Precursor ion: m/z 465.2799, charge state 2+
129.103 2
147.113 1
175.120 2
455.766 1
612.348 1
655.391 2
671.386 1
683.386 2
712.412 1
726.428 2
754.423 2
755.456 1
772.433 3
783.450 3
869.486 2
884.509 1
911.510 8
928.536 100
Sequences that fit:
#1 ASNRIIGAK, probability 0.90
Formula: C39H72N14O12 | Precursor mass error: -0.2 ppm | Matched intensity: 8% | Bond coverage: 3 of 8 | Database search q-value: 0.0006 | Protein's organism: Homo sapiens | Measured neutral mass: 928.545 Da | Residues the ladder does not order: A1-I6
Peak labels:
147.11: y(1)
655.39: b(6)
712.41: b(7)
783.45: b(8)
129.10: y(1)-H2O
755.46: a(8)
Probable co-eluting peptide: RTGSPLAAR (2+, m/z 464.77): y(1) 175.12, b(6) 612.35, y(7) 671.39, b(7) 683.39, b(8) 754.42, y(8) 772.43

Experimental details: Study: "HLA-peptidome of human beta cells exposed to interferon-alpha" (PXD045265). Taxonomy: Homo sapiens. Experimental condition: strain: ECN90 beta-cell line; material: pancreatic beta cells; treatment: interferon-alpha; fraction: odd HPLC fractions pool. No protease digestion was performed before the peptides were measured. Spectrometer: Q Exactive HF.